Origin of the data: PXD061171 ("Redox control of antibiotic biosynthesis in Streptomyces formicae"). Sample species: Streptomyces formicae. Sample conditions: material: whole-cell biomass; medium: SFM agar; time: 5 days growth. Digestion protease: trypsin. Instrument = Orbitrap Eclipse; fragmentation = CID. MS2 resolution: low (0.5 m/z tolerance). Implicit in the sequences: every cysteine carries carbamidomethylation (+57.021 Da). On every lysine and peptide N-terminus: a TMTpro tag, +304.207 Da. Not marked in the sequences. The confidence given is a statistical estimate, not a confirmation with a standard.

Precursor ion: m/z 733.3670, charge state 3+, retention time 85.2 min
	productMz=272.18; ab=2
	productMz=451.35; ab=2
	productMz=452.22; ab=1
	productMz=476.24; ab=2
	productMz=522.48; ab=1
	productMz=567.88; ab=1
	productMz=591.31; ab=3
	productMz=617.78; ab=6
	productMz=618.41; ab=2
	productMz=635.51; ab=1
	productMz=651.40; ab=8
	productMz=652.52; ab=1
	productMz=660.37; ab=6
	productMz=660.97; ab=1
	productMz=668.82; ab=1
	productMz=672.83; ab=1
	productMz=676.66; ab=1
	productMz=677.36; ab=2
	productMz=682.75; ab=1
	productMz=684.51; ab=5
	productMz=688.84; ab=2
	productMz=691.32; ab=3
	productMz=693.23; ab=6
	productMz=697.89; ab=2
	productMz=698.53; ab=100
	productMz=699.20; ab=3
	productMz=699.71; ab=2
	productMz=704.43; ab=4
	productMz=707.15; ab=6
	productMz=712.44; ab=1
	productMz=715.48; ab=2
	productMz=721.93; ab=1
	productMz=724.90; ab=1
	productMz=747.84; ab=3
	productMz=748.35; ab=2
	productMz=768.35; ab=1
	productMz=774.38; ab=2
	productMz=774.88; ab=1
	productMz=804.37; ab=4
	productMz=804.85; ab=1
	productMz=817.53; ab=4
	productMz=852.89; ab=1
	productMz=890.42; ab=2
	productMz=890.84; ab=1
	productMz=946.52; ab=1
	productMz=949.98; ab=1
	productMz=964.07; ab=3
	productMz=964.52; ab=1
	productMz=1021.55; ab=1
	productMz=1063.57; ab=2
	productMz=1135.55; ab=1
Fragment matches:
mz,ion
272.18,y2 +PR
476.24,y4 +GF
591.31,y5 +D
704.43,y6 +L
817.53,y7 +L
774.38,y14^2
651.40,b3 +M[+15.9949]AQ
617.78,b9^2
691.32,b10^2 +F
747.84,b11^2 +L
804.37,b12^2 +L
890.42,b14^2 +DG
964.07,b15^2 +F
652.52,b3 isotope
Peptide candidates: {"M[+15.9949]AQPDAENGFLLDGFPR": "strong"}
Modifications: oxidation on M1; Molecular formula: C91[13C]7H149N23[15N]2O30S; Error: -0.3 ppm; Intensity explained: 22%; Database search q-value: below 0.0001; Protein match: Adenylate kinase (adk, A0A291QEC6); Residues: 72-88; Organism: Streptomyces formicae